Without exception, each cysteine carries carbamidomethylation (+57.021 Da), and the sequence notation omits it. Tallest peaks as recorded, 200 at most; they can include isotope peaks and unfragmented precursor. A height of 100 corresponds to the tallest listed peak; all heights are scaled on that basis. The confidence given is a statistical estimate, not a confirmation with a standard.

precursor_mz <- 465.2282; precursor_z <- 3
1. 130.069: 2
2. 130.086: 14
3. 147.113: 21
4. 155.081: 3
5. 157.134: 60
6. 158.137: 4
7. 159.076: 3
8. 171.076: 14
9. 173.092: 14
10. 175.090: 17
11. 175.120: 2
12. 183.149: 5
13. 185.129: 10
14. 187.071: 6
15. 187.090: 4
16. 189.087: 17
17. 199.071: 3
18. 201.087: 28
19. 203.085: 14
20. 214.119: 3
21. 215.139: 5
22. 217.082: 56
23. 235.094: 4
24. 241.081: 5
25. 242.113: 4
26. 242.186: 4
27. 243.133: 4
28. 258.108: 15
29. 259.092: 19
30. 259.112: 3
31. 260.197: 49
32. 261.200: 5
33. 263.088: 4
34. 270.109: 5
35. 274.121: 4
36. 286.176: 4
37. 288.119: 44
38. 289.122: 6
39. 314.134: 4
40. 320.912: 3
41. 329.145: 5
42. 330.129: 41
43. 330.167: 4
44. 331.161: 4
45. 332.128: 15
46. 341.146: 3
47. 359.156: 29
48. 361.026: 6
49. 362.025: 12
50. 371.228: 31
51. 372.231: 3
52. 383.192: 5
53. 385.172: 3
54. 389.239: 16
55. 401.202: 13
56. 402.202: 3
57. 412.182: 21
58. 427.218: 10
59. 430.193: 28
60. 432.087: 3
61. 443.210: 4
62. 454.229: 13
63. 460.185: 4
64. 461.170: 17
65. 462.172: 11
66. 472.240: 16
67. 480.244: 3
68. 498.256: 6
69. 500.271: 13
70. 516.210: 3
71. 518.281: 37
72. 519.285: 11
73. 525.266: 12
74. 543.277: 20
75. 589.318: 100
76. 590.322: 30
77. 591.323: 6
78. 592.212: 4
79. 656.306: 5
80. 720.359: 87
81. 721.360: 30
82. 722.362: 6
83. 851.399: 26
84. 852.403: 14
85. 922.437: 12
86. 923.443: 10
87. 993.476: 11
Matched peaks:
| m/z | ion |
|---|---|
| 147.113 | y1 +K |
| 260.197 | y2 +L |
| 389.239 | y3 +E |
| 518.281 | y4 +E |
| 589.318 | y5 +A |
| 720.359 | y6 +M |
| 851.399 | y7 +M |
| 922.437 | y8 +A |
| 993.476 | y9 +A |
| 185.129 | b2 +AI |
| 286.176 | b3 +T |
| 401.202 | b4 +D |
| 472.240 | b5 +A |
| 543.277 | b6 +A |
| 130.086 | y1-NH3 |
| 242.186 | y2-H2O |
| 371.228 | y3-H2O |
| 500.271 | y4-H2O |
| 383.192 | b4-H2O |
| 454.229 | b5-H2O |
| 525.266 | b6-H2O |
| 656.306 | b7-H2O |
| 157.134 | a2 |
| 159.076 | internal-DA-CO |
| 173.092 | internal-AE-CO |
| 175.090 | internal-AM-CO |
| 187.071 | internal-DA |
| 189.087 | internal-TD-CO |
| 199.071 | internal-TD-H2O |
| 201.087 | internal-AE |
| 203.085 | internal-AM |
| 215.139 | internal-IT |
| 217.082 | internal-TD |
| 235.094 | internal-MM-CO |
| 241.081 | internal-EE-H2O |
| 243.133 | internal-EL |
| 258.108 | internal-DAA |
| 259.092 | internal-EE |
| 263.088 | internal-MM |
| 270.109 | internal-TDA-H2O |
| 274.121 | internal-AAM |
| 288.119 | internal-TDA |
| 330.129 | internal-AEE |
| 330.167 | internal-ITD |
| 332.128 | internal-MAE |
| 359.156 | internal-TDAA |
| 443.210 | internal-AEEL |
| 461.170 | internal-MAEE |
| 158.137 | a2 M+1 |
| 259.112 | internal-DAA M+1 |
| 261.200 | y2 M+1 |
| 289.122 | internal-TDA M+1 |
| 372.231 | y3-H2O M+1 |
| 402.202 | b4 M+1 |
| 462.172 | internal-MAEE M+1 |
| 519.285 | y4 M+1 |
| 590.322 | y5 M+1 |
| 591.323 | y5 M+2 |
| 721.360 | y6 M+1 |
| 722.362 | y6 M+2 |
| 852.403 | y7 M+1 |
| 923.443 | y8 M+1 |
Interpretation: AITDAAMMAEELK (prob. 0.99)
Mods: none
Molecular formula: C58H100N14O21S2
Theoretical neutral mass: 1392.6629 Da
Precursor error: -0.1 ppm
Intensity explained: 87%

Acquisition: Sample source (organism): Mus musculus. The sample: material: soleus muscle fiber sarcoplasm, laser-microdissected; extract: tryptic digest. The proteins underwent trypsin digestion. Instrument of acquisition: Q Exactive.